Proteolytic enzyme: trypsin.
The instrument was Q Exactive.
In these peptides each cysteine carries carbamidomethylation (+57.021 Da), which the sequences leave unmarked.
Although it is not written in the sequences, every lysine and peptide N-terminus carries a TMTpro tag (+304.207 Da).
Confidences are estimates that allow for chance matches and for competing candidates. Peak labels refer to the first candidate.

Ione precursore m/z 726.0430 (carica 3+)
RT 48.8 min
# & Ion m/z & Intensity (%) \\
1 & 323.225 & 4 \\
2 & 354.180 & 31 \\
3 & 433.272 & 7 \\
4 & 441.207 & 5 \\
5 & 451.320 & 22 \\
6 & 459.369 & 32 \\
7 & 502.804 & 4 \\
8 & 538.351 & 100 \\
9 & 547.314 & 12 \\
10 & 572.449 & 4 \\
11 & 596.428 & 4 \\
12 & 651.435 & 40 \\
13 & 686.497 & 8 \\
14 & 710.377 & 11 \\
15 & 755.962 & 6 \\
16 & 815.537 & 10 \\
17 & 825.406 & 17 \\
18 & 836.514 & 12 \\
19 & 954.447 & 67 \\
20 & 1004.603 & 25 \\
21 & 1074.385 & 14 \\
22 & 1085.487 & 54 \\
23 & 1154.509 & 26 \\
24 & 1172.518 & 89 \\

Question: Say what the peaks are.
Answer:
- 451.32: y1 +K
- 538.35: y2 +S
- 651.44: y3 +I
- 836.51: y5 +GQ
- 1004.60: y7 +PA
- 502.80: y7^2+
- 433.27: b1 +Q
- 547.31: b2 +N
- 710.38: b3 +Y
- 825.41: b4 +D
- 954.45: b5 +E
- 1085.49: b6 +M
- 1172.52: b7 +S
- 1154.51: b7-18

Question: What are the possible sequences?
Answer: QNYDEMSPAGQISK 0.99

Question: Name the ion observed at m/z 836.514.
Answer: At m/z 836.514: y5, corresponding to the last 5 residues (GQISK), charge 1+.

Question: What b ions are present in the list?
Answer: b1, b2, b3, b4, b5, b6 and b7.

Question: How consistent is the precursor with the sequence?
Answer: The error is -2.5 ppm, given a calculated m/z of 726.0448.

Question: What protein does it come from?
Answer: Golgin subfamily B member 1 (GOLGB1, Q14789), residues 961 to 974.